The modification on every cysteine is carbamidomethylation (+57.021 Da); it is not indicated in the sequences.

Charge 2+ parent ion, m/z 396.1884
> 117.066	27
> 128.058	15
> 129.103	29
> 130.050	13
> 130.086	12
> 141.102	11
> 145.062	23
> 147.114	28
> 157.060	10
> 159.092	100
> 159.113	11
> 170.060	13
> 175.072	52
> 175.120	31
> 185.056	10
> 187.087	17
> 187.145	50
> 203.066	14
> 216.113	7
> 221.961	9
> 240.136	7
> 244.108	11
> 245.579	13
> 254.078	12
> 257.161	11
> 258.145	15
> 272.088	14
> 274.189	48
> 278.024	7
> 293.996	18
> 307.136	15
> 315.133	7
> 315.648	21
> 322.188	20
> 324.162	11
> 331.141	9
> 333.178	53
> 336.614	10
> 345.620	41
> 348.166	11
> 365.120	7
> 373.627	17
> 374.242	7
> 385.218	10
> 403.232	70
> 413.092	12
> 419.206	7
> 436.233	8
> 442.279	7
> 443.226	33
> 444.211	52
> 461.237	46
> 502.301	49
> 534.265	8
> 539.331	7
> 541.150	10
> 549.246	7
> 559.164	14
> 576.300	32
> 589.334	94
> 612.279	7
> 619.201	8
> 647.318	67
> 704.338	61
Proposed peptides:
  SGWQGEK (prob. 0.98)
Monoisotopic mass: 790.3610 Da
Identified fragments:
mz,ion
147.11,y1+
333.18,y3+
461.24,y4+
647.32,y5+
324.16,y5++
704.34,y6+
145.06,b2+
331.14,b3+
129.10,y1-H2O+
130.09,y1-NH3+
258.15,y2-H2O+
443.23,y4-H2O+
444.21,y4-NH3+
315.65,y5-NH3++
117.07,a2+
315.13,QGE internal
159.09,W immonium

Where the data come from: Protease: trypsin. Measured on Orbitrap Fusion Lumos (HCD).